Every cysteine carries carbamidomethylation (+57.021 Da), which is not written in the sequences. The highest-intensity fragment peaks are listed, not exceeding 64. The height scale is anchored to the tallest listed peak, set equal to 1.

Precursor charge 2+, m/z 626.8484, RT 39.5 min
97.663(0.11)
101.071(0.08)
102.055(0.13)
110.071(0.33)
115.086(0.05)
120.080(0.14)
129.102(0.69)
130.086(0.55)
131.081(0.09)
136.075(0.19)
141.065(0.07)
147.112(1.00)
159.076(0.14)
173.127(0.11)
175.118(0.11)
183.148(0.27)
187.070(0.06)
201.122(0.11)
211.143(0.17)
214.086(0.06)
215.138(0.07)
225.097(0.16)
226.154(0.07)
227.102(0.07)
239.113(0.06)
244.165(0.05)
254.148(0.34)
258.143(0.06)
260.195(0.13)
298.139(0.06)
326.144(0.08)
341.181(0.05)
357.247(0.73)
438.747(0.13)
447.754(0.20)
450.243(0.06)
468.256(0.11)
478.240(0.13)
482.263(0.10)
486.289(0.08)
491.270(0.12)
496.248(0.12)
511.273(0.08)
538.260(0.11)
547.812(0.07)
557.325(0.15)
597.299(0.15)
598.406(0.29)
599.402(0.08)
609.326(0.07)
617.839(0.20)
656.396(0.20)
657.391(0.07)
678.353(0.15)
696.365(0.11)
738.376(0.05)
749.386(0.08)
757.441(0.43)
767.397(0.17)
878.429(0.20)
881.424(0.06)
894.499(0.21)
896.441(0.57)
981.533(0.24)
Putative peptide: GTLSHTVAEPIK (0.99)
Modifications: none | Elemental formula: C55H93N15O18 | Theoretical neutral mass: 1251.6823 Da | Intensity explained: 84% | Backbone bonds with an ion: 10 of 11 | Precursor neutral mass: 1251.682 Da
Identified fragments: 147.112 -> y1; 357.247 -> y3; 129.102 -> y1-H2O; 896.441 -> b9; 130.086 -> y1-NH3; 757.441 -> y7; 254.148 -> b3-H2O; 110.071 -> imm H; 183.148 -> internal-PI-CO; 981.533 -> y9; 894.499 -> y8; 878.429 -> b9-H2O; 447.754 -> y8 2+; 656.396 -> y6; 617.839 -> precursor-H2O 2+; 211.143 -> internal-PI; 767.397 -> b8; 225.097 -> internal-SH; 557.325 -> y5; 597.299 -> b6; 678.353 -> b7-H2O; 159.076 -> b2; 102.055 -> imm E; 260.195 -> y2; 478.240 -> b5-H2O; 438.747 -> y8-H2O 2+; 491.270 -> y9 2+; 496.248 -> b5; 201.122 -> internal-LS; 696.365 -> b7; 173.127 -> internal-LS-CO; 468.256 -> a5; 482.263 -> y9-H2O 2+; 131.081 -> a2; 326.144 -> internal-SHT; 486.289 -> y4; 749.386 -> b8-H2O; 547.812 -> y10 2+; 141.065 -> b2-H2O; 227.102 -> internal-EP; 215.138 -> internal-TL; 298.139 -> internal-AEP; 239.113 -> internal-HT; 341.181 -> b4-H2O; 244.165 -> a3

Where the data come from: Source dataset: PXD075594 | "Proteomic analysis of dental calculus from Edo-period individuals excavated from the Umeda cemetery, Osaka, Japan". Palaeoproteomic analysis of dental calculus from premodern commoners buried in an urban cemetery, used to identify dietary proteins and assess the accessibility of food items. Calculus from each individual was extracted separately, and EDTA and pellet fractions were analysed by LC-MS/MS alongside bone collagen stable isotope analysis. Sample details: organism: Homo sapiens; material: dental calculus (archaeological). Proteolysis was carried out with trypsin. The fragmentation method was HCD, and the measurements were made on Q Exactive Plus.